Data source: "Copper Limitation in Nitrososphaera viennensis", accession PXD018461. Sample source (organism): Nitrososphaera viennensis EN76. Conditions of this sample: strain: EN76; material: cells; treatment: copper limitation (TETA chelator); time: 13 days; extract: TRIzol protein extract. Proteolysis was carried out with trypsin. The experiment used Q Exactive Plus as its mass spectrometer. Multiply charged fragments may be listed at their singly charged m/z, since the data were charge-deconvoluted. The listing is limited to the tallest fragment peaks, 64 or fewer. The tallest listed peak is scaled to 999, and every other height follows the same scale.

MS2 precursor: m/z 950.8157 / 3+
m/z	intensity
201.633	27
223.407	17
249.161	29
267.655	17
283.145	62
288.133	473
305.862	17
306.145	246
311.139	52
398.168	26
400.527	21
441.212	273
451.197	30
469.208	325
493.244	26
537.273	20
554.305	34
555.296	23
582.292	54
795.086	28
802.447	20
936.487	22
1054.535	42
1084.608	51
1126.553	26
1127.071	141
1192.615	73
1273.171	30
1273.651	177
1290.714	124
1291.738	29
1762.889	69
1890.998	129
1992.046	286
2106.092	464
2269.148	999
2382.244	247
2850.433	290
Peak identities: 201.633 y3^2 +ARR | 802.447 y7 | 1290.714 y11 | 1762.889 y15 | 1890.998 y16 +K | 1992.046 y17 +T | 2106.092 y18 +N | 2269.148 y19 +Y | 2382.244 y20 +I | 1273.171 y21^2 +Y | 306.145 b3 +ASF | 469.208 b4 +Y | 582.292 b5 +I | 1126.553 y19-NH3^2 | 288.133 b3-H2O | 451.197 b4-H2O | 441.212 a4 | 2850.433 p | 283.145 internal FY-CO | 311.139 internal FY
Best candidate: ASFYIYNTKEEVDVFIEALSEARR
Probability correct: 0.90
PTMs: none
Error: +0.6 ppm
Share of listed intensity explained: 84%
Backbone bonds with an ion: 10 of 23
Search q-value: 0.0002
Neutral mass: 2849.425 Da
Order not fixed by the main ion series: A1-F3, E10-D13, V14-E17, A18-E21, A22-R24